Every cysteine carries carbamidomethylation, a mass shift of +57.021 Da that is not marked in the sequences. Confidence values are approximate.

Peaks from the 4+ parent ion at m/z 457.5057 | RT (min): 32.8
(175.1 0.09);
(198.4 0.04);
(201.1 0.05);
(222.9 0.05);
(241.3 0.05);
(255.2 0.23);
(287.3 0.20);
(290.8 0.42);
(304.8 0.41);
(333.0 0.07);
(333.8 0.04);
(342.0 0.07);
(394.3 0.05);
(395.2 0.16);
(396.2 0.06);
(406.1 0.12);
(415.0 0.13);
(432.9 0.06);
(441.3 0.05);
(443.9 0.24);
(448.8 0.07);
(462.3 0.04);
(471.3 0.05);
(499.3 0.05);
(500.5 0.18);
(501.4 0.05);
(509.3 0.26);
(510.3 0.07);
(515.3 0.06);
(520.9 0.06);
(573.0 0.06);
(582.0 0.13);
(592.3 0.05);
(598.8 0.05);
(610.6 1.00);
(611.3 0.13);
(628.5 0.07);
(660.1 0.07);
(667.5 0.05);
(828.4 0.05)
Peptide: TRHNVGYLVVDELRR
Confidence: near certain
PTMs: none | Calculated monoisotopic mass: 1825.9911 Da | Mass error: +1.4 ppm | Explained intensity: 68% | Cleavages seen: 9 of 14 | From protein: Peptidyl-tRNA hydrolase (pth, U1GA73) | Position in protein: 18-32 | Order not shown by the fragments: T1-H3, V10-D11, E12-R14
Ion assignments:
* 610.6 = y10++
* 304.8 = b5++
* 509.3 = b4
* 443.9 = y7++
* 255.2 = b4++
* 287.3 = y4++
* 500.5 = y8++
* 395.2 = b3
* 582.0 = y9++
* 415.0 = b7++
* 406.1 = b7-H2O++ or b7-NH3++
* 175.1 = y1
* 660.1 = y11++
* 510.3 = b4 isotope
* 520.9 = b9++
* 394.3 = y6++
* 828.4 = b7
* 471.3 = b8++

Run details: Organism of origin: Cutibacterium granulosum DSM 20700. Protease for the digest: trypsin. Spectra from Orbitrap Fusion Lumos, fragmentation method CID. Fragments were measured at unit resolution, so match them within 0.5 m/z.